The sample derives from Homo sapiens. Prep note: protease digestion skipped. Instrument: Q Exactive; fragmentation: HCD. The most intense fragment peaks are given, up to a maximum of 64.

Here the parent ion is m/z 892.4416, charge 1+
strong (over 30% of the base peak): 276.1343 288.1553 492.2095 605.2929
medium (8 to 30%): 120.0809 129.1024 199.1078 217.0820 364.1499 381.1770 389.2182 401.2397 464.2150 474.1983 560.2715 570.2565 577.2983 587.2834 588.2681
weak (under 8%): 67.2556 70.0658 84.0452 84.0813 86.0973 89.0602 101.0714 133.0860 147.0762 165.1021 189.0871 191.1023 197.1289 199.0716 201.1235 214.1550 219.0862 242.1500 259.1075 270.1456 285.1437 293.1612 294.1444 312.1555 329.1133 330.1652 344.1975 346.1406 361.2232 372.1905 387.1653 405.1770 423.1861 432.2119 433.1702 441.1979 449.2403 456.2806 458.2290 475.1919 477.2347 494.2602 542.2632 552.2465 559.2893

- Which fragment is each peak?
  191.1023: y(2) +TA; 288.1553: y(3) +P; 401.2397: y(4) +I; 217.0820: b(2) +SE; 364.1499: b(3) +F; 492.2095: b(4) +Q; 605.2929: b(5) +I; 270.1456: y(3)-18; 474.1983: b(4)-18; 587.2834: b(5)-18; 588.2681: b(5)-17; 189.0871: a(2); 464.2150: a(4); 577.2983: a(5); 199.1078: int(PT); 214.1550: int(QI-28); 242.1500: int(QI); 276.1343: int(FQ); 387.1653: int(EFQ-18); 389.2182: int(FQI); 405.1770: int(EFQ); 70.0658: immonium P; 84.0452: immonium E-18; 86.0973: immonium L/I; 101.0714: immonium Q; 120.0809: immonium F

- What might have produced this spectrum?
  SEFQIPTA [very high]

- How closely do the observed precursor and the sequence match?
  The m/z should be 892.4411 in theory, so the error is +0.6 ppm.

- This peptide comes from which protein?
  Fc receptor-like A (FCRLA, Q7L513), residues 223 to 230.